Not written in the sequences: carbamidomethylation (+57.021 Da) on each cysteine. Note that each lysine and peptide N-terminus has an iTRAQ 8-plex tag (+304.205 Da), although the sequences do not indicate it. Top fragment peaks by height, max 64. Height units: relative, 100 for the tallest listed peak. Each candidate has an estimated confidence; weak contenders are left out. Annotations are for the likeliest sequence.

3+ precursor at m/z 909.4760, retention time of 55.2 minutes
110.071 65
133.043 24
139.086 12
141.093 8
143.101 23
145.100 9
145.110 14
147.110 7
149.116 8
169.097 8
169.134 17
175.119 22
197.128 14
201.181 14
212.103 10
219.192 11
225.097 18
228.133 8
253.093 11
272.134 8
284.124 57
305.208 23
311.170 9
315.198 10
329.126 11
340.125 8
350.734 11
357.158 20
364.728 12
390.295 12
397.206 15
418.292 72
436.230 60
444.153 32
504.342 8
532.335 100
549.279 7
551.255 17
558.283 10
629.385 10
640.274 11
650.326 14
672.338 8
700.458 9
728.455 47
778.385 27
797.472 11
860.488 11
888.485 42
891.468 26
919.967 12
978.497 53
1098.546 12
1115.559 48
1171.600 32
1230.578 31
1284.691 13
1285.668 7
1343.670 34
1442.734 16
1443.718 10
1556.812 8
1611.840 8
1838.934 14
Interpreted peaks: 110.071 [imm. H], 133.043 [imm. C(cam)], 169.097 [internal-PA], 169.134 [internal-PV-CO], 175.119 [y1], 197.128 [internal-PV], 212.103 [internal-NP], 225.097 [internal-HS], 228.133 [internal-QV], 253.093 [internal-DH], 272.134 [y2-NH3], 284.124 [internal-PAD], 311.170 [internal-NPV], 329.126 [internal-CPA], 340.125 [internal-DHS], 357.158 [internal-PVC], 390.295 [a1], 397.206 [internal-PADL], 418.292 [b1], 436.230 [y3], 444.153 [internal-CPAD], 504.342 [a2], 532.335 [b2], 549.279 [y9-H2O^2+], 551.255 [y4], 558.283 [y9^2+], 629.385 [b3], 640.274 [internal-PVCPAD], 650.326 [y5], 672.338 [y11^2+], 728.455 [b4], 778.385 [y6], 860.488 [a5], 888.485 [b5], 891.468 [y7], 919.967 [y16^2+], 978.497 [y8], 1098.546 [y9-NH3], 1115.559 [y9], 1171.600 [b8], 1230.578 [y10], 1284.691 [b9], 1343.670 [y11], 1442.734 [y12], 1611.840 [b12], 1838.934 [y16]
Likeliest peptide: INPVCPADLVIDHSIQVDFNR
Posterior probability: 99%
Not ruled out: none close
Modified residues: only the fixed ones
Matched intensity: 84%
Backbone bonds with an ion: 17 of 20
Observed mass: 2725.406 Da
Residues the ladder does not order: P6-D8, F19-N20

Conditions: Protease: trypsin. Data acquired on Q Exactive.